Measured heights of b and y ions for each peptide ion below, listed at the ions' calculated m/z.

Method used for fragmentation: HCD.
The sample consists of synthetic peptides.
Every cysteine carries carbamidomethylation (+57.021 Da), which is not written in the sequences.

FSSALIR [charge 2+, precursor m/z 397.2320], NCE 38
175.119 82 y(1)
235.108 10 b(2)
288.203 23 y(2)
401.287 27 y(3)
472.324 29 y(4)
559.356 98 y(5)
646.388 100 y(6)

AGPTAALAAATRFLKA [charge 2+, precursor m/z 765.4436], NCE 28
327.166 11 b(4)
398.203 33 b(5)
582.325 33 b(7)
653.362 21 b(8)
701.414 53 y(14)++
720.920 100 b(15)++
724.399 14 b(9)
729.925 32 y(15)++
806.488 20 y(7)
877.525 34 y(8)
948.562 73 y(9)
1132.684 61 y(11)
1203.721 21 y(12)

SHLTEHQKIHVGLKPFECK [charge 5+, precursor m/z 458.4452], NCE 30
147.113 52 y(1)
225.098 49 b(2)
307.143 59 y(2)
338.182 19 b(3)
340.657 91 y(5)++
353.169 31 b(6)++
404.548 44 b(10)+++
404.705 10 y(6)++
405.550 23 y(10)+++
417.199 13 b(7)++
436.186 20 y(3)
437.570 30 b(11)+++
439.230 19 b(4)
456.577 17 b(12)+++
461.247 6 y(7)++
481.246 15 b(8)++
485.943 7 y(12)+++
489.758 72 y(8)++
494.272 23 b(13)+++
528.629 9 y(13)+++
536.970 13 b(14)+++
537.788 26 b(9)++
539.292 63 y(9)++
568.273 44 b(5)
574.315 43 y(14)+++
583.254 50 y(4)
606.318 21 b(10)++
607.821 15 y(10)++
617.330 10 y(15)+++
618.344 35 b(16)+++
651.012 21 y(16)+++
661.358 12 b(17)+++
680.307 100 y(5)
684.363 9 b(12)++
705.331 12 b(6)
808.402 13 y(6)
978.508 8 y(8)